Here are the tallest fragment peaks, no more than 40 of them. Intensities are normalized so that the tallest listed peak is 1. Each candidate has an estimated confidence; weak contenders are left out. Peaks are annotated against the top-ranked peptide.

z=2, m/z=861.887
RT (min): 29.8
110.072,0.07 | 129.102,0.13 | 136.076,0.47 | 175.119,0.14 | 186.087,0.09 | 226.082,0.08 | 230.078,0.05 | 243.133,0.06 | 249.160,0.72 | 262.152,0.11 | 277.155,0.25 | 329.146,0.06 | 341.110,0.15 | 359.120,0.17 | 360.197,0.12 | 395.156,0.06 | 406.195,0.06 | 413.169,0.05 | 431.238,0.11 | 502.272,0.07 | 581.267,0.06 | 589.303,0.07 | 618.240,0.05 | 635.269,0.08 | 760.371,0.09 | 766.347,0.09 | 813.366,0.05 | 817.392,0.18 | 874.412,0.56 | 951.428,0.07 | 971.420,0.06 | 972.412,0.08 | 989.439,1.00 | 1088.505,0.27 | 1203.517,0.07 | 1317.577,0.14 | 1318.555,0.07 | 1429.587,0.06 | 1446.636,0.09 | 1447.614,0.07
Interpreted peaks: 175.119 = y1+ +R, 360.197 = y3+ +GQ, 431.238 = y4+ +A, 502.272 = y5+ +A, 589.303 = y6+ +S, 760.371 = y8+ +GN, 817.392 = y9+ +G, 874.412 = y10+ +G, 989.439 = y11+ +N[Deamidated], 1088.505 = y12+ +V, 1203.517 = y13+ +D, 1317.577 = y14+ +N, 1446.636 = y15+ +E, 277.155 = b2+ +YI, 406.195 = b3+ +E, 635.269 = b5+ +ND, 971.420 = y11-H2O+, 972.412 = y11-NH3+, 1429.587 = y15-NH3+, 618.240 = b5-NH3+, 249.160 = a2+, 186.087 = GQ internal, 230.078 = ND internal, 243.133 = IE internal, 329.146 = NDV internal, 341.110 = END-H2O internal, 359.120 = END internal, 136.076 = imm. Y
Top candidate: YIENDVN[Deamidated]GGGNSAAGQR
Confidence in the match: 99%
Modified residues: deamidation on N7
Elemental formula: C69H107N23O29
Calculated mass: 1721.7605 Da
Intensity explained: 85%
From protein: Twenty-four, isoform B (tyf, Q9W4M7)
Residues: 802-818
Protein's organism: Drosophila melanogaster

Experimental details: The sample comes from Drosophila melanogaster. The proteins underwent trypsin digestion. Instrument: Q Exactive (fragmentation by HCD).